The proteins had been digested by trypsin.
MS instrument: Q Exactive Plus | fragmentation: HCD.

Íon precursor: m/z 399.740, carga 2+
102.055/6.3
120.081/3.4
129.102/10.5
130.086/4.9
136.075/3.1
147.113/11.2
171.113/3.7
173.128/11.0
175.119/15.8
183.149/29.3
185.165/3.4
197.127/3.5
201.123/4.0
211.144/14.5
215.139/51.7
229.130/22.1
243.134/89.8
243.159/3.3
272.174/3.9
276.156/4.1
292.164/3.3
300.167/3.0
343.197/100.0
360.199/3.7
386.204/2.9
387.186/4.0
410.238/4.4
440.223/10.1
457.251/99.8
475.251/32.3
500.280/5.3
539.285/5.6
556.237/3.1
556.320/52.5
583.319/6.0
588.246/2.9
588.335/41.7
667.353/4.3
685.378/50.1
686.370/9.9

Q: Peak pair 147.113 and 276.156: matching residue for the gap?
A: They sit 129.043 apart, and that matches glutamate (E) (residue mass 129.043).

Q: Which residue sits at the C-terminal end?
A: K, lysine.

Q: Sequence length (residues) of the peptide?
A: 7 residues long.

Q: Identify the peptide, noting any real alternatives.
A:
1. LPLAQEK [99%]

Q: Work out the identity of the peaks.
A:
m/z 102.06: E immonium
m/z 129.10: y1-H2O
m/z 130.09: y1-NH3
m/z 147.11: y1
m/z 183.15: a2
m/z 211.14: b2
m/z 276.16: y2
m/z 343.20: y6++
m/z 386.20: y3-H2O
m/z 387.19: y3-NH3
m/z 410.24: internal PLAQ
m/z 475.25: y4
m/z 539.29: internal PLAQE
m/z 588.34: y5